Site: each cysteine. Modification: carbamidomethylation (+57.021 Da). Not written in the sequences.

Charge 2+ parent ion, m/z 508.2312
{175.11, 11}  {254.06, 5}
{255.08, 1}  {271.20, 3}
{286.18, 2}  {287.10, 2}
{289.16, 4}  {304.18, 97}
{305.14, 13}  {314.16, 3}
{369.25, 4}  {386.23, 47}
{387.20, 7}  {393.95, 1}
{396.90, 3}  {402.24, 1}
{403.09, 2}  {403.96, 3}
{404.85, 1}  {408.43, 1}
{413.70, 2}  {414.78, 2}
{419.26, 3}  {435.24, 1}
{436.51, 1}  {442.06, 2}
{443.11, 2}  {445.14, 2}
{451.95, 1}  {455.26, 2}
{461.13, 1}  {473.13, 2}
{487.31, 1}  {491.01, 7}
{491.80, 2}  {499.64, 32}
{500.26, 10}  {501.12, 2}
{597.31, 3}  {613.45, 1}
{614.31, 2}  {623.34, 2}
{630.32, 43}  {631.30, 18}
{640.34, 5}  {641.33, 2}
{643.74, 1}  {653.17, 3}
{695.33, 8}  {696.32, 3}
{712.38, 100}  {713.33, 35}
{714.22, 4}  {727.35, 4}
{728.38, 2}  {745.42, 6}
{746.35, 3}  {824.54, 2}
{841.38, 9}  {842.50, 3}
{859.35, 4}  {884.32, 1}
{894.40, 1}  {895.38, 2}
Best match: NRDPNDER [very strong, 99%]
Formula: C38H62N16O17
Precursor mass error: -0.0 ppm
Intensity explained: 80%
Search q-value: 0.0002
Neutral mass: 1014.448 Da
Order taken from the database: N1-R2, P4-N5
Peak identities:
712.38 b6
304.18 y2
386.23 b3
630.32 y5
713.33 b6 M+1
499.64 prec-H2O++
631.30 y5 M+1
175.11 y1
841.38 b7
695.33 b6-NH3
387.20 b3 M+1
745.42 y6
254.06 b2-NH3
369.25 b3-NH3
727.35 y6-H2O
696.32 b6-NH3 M+1
597.31 b5
271.20 b2
746.35 y6 M+1
842.50 b7 M+1
419.26 y3
287.10 y2-NH3

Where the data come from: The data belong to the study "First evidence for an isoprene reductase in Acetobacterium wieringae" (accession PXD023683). An anaerobic enrichment culture dominated by Acetobacterium wieringae (with a minor Comamonas sp.) was grown on H2/bicarbonate with or without isoprene to find proteins involved in isoprene reduction to methylbutene. Label-free comparative metaproteomics of replicate cultures from both conditions was combined with metagenome-assembled genomes. The sample: organism: enrichment culture (Acetobacterium wieringae and Comamonas sp.); material: cells; medium: H2/bicarbonate minimal medium; treatment: isoprene; time: 10 days. Cleaved with trypsin. Which instrument and fragmentation? Orbitrap Fusion Lumos and HCD. Fragment m/z values are accurate only to about 0.5.